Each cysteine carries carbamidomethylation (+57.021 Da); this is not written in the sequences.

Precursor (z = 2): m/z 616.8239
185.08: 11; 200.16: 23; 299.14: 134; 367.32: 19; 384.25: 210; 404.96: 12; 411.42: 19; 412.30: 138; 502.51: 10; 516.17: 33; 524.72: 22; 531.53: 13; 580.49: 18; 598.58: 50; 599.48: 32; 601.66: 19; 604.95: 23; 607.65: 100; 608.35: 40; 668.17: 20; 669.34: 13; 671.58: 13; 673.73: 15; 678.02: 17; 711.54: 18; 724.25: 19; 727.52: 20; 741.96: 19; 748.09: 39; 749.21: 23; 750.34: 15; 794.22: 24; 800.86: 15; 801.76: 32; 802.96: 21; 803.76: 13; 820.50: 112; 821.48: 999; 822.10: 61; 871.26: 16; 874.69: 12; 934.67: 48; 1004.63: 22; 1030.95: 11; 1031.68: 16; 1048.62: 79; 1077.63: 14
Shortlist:
- LANIPDSYFGK[+8.0142] | firm, 99%
Modified residues: a heavy SILAC label on K11; Explained intensity: 66%; Bond coverage: 3 of 10; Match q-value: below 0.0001; Organism: Staphylococcus aureus; Measured neutral mass: 1231.633 Da
Marked peaks:
* 299.14 = b3
* 384.25 = a4
* 412.30 = b4
* 524.72 = y9(2+)
* 607.65 = p-H2O(2+)
* 821.48 = y7
* 934.67 = y8
* 1004.63 = b9-NH3
* 1048.62 = y9

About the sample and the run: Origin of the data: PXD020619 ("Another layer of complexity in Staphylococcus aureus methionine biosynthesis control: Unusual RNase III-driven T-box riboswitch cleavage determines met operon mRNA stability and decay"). Sampled organism(s): Staphylococcus aureus subsp. aureus str. Newman. The sample: strain: Newman; material: cells; medium: chemically defined medium without methionine; treatment: methionine addition after methionine deprivation; dose: 10 mM methionine. Enzyme used for proteolysis: trypsin. Expect fragment mass errors of up to 0.5 m/z.